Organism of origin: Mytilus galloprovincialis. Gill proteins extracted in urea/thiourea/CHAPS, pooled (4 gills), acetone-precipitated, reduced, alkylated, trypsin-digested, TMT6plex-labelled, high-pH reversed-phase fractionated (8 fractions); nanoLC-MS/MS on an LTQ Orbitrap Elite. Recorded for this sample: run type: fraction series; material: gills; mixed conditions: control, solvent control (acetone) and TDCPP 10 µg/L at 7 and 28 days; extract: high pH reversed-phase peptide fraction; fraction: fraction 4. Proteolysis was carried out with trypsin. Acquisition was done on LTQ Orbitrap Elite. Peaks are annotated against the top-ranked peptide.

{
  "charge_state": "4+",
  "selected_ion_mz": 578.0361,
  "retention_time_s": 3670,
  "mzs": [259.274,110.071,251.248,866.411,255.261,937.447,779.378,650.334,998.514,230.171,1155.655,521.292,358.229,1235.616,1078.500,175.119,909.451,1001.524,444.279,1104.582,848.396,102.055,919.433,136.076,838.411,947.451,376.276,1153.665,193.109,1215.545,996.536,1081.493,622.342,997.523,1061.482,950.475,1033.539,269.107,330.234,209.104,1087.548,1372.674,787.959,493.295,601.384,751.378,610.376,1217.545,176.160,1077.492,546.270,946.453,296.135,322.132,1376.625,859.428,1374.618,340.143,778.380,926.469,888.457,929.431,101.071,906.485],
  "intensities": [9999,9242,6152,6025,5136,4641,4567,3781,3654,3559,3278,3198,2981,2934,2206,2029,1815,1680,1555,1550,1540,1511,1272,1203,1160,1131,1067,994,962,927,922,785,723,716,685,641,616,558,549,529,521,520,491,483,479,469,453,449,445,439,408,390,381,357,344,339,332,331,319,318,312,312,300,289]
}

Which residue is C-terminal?
It is arginine (R).

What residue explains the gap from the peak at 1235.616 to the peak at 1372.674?
Difference 137.058, in line with histidine (H) (residue mass 137.059).

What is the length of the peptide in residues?
The peptide is 15 residues long.

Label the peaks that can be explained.
175.119 (y1 +R), 1033.539 (y6), 1104.582 (y7 +A), 1235.616 (y8 +M), 1372.674 (y9 +H), 358.229 (b1 +(tmt)-Q), 521.292 (b2 +Y), 650.334 (b3 +E), 779.378 (b4 +E), 866.411 (b5 +S), 937.447 (b6 +A), 888.457 (y5-NH3), 1087.548 (y7-NH3), 848.396 (b5-H2O), 919.433 (b6-H2O), 330.234 (a1), 493.295 (a2), 622.342 (a3), 751.378 (a4), 838.411 (a5), 909.451 (a6), 209.104 (internal AH), 269.107 (internal HM), 296.135 (internal SAH), 340.143 (internal AHM), 101.071 (Q immonium), 102.055 (E immonium), 110.071 (H immonium), 136.076 (Y immonium), 230.171 (whole tag)

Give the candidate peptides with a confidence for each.
* (tmt)-QYEESAHMAQEEK(tmt)DR	0.99

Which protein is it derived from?
Radixin (MGAL_10B004859, A0A8B6D723), residues 408 to 422; number of other genes with the same peptide: 2.